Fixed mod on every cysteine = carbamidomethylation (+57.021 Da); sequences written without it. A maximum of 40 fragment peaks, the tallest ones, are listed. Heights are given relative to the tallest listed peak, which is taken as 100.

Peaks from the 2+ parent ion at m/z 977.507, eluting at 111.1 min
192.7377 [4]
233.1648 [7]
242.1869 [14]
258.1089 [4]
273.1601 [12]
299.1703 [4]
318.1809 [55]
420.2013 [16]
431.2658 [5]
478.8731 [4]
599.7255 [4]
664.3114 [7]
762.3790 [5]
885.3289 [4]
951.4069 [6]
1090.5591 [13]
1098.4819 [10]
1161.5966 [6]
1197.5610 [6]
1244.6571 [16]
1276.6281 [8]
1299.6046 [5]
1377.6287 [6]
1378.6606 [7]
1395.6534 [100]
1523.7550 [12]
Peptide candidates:
- GLFIKPTVFSEVTDNMR [0.90]
Elemental formula: C88H140N22O26S
Cleavages seen: 7 of 16
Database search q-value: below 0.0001
From protein: Retinaldehyde dehydrogenase 3 (ALDH1A3, P47895)
Position in protein: 390-406
Organism: Homo sapiens
Neutral mass: 1952.999 Da
Order taken from the database: G1-F3, P6-T7, S10-D14, N15-R17
Peaks accounted for:
242.1869  internal IK
318.1809  b3
420.2013  y3
431.2658  b4
762.3790  y13^2
951.4069  y8
1098.4819  y9
1197.5610  y10
1377.6287  y12-H2O
1395.6534  y12
1523.7550  y13

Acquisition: Material from Homo sapiens was analysed. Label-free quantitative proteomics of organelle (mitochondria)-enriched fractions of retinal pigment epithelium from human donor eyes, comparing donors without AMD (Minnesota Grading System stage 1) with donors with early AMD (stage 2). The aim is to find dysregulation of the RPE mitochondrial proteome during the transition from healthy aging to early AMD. Sample details: material: retinal pigment epithelium, organelle-enriched fraction; clinical group: early AMD (Minnesota Grading System stage 2). Digest: trypsin. Acquisition instrument: Orbitrap Fusion Lumos.